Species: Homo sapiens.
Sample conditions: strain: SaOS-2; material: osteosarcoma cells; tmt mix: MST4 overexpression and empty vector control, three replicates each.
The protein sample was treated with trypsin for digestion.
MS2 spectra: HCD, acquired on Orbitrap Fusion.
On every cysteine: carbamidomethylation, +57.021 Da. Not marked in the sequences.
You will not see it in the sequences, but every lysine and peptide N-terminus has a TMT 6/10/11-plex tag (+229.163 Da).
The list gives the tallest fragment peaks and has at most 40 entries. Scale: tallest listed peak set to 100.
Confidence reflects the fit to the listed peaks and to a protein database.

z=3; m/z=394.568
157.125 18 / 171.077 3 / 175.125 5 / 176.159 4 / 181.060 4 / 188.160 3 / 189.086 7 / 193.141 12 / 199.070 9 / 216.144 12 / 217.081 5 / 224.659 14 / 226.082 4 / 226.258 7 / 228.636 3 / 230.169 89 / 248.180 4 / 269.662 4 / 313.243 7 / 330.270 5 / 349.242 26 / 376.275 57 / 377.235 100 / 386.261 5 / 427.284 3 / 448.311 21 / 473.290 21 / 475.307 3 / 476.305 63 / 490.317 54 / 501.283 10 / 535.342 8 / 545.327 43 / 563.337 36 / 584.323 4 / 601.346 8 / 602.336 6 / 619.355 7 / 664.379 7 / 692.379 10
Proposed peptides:
1. FSVGDAK 70%
2. another sequence or form 30%
Measured neutral mass: 1180.682 Da
Assignments: 376.275 (y1 +K); 619.355 (y4 +GDA); 377.235 (b1 +F); 563.337 (b3 +SV); 601.346 (y4-H2O); 602.336 (y4-NH3); 545.327 (b3-H2O); 349.242 (a1); 535.342 (a3); 230.169 (whole tag)